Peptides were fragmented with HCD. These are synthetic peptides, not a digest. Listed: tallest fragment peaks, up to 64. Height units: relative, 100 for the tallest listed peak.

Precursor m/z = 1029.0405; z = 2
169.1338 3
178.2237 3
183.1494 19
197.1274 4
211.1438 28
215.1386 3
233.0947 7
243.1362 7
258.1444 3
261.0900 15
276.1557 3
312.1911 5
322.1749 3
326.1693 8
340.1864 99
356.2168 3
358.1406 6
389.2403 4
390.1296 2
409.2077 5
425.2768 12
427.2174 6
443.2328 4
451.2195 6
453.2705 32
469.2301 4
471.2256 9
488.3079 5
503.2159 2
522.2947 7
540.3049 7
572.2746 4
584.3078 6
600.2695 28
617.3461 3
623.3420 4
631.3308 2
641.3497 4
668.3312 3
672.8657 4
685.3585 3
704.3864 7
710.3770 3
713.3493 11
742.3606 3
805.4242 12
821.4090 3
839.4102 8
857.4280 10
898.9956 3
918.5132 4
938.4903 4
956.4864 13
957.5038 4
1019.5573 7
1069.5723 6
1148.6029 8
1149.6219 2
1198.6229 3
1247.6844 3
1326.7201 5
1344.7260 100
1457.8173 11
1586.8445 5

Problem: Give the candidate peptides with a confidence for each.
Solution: MEPLEIPVETITSEVIEK
Confidence: very strong, 99%
Alternatives: nothing close

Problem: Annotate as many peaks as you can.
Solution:
169.1338,internal-PV-CO
183.1494,internal-PL-CO
197.1274,internal-PV
211.1438,internal-PL
215.1386,internal-TI
233.0947,a2
258.1444,y2-H2O
261.0900,b2
276.1557,y2
322.1749,internal-EPL-H2O
326.1693,internal-PVE
340.1864,internal-EPL
356.2168,internal-LEI
358.1406,b3
389.2403,y3
427.2174,internal-PVET
443.2328,a4
453.2705,internal-PLEI
469.2301,internal-EPLE
471.2256,b4
488.3079,y4
540.3049,internal-PVETI
572.2746,a5
600.2695,b5
617.3461,y5
641.3497,internal-PVETIT
672.8657,y12++
685.3585,a6
704.3864,y6
713.3493,b6
805.4242,y7
898.9956,y16++
918.5132,y8
1019.5573,y9
1148.6029,y10
1247.6844,y11
1326.7201,y12-H2O
1344.7260,y12
1457.8173,y13
1586.8445,y14